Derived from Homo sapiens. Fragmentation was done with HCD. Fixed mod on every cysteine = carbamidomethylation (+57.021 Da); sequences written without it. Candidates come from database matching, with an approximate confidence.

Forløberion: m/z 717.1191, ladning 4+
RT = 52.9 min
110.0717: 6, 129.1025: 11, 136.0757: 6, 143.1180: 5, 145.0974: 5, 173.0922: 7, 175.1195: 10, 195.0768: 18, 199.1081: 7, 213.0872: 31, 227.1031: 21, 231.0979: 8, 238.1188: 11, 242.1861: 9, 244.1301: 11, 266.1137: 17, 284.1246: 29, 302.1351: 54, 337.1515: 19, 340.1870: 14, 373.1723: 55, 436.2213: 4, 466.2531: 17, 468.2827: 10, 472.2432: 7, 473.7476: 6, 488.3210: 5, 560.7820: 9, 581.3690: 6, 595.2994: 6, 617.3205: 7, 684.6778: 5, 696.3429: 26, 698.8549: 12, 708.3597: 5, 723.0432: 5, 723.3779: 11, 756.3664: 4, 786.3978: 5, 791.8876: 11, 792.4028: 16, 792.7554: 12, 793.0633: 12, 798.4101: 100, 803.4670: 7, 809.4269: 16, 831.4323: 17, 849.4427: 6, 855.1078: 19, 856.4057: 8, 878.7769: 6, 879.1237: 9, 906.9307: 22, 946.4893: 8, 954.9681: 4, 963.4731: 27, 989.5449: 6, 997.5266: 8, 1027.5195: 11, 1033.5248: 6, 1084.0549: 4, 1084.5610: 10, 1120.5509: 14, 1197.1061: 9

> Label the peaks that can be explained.
| m/z | ion |
|---|---|
| 175.1195 | y1 |
| 466.2531 | y4 |
| 595.2994 | y5 |
| 696.3429 | y6 |
| 809.4269 | y7 |
| 946.4893 | y8 |
| 473.7476 | y8^2 |
| 1033.5248 | y9 |
| 1120.5509 | y10 |
| 560.7820 | y10^2 |
| 617.3205 | y11^2 |
| 698.8549 | y12^2 |
| 756.3664 | y13^2 |
| 791.8876 | y14^2 |
| 856.4057 | y15^2 |
| 906.9307 | y16^2 |
| 963.4731 | y17^2 |
| 792.4028 | y7-NH3 |
| 954.9681 | y17-NH3^2 |
| 143.1180 | a2 |
| 266.1137 | int. EGP-H2O |
| 284.1246 | int. EGP |
| 302.1351 | int. TEA |
| 110.0717 | imm. H |
| 136.0757 | imm. Y |

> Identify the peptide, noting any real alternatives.
LGLGLGCLRLTEADYLSSHLTEGPHR [very likely]

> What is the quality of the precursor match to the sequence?
By calculation the m/z is 717.1224, which means an error of -4.5 ppm.

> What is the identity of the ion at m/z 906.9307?
m/z 906.9307: y16^2, the last 16 residues (TEADYLSSHLTEGPHR), charge 2+.